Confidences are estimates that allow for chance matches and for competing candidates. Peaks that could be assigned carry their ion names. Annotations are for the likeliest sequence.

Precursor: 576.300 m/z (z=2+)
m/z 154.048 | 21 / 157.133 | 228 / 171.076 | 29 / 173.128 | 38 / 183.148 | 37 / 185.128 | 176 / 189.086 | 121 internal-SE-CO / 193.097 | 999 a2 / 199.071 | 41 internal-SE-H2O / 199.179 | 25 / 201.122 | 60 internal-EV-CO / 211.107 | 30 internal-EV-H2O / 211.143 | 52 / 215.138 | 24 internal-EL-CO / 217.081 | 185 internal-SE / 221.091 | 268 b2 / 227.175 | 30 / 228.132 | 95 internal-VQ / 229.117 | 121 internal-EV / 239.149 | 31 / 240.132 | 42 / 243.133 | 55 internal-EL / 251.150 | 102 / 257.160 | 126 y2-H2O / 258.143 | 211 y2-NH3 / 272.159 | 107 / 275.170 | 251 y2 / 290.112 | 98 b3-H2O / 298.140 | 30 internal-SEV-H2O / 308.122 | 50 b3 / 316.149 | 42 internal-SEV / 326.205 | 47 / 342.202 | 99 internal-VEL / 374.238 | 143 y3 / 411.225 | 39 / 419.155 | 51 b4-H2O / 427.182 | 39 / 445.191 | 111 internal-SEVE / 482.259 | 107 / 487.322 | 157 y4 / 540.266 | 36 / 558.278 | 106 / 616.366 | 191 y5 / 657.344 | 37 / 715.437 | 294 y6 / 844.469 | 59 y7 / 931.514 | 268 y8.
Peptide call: GYSEVELVQK
ID confidence: 0.99
Elemental formula: C51H82N12O18
Explained intensity: 76%
Backbone bonds with an ion: 7 of 9
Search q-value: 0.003
Residues the ladder does not order: G1-Y2, Q9-K10

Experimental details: The sample: organism: Trichodesmium; material: colonies of mixed morphology; setting: open ocean surface, subtropical Atlantic; extract: SDS protein extract, tryptic digest. Enzyme: trypsin. The spectra were recorded on Q Exactive HF.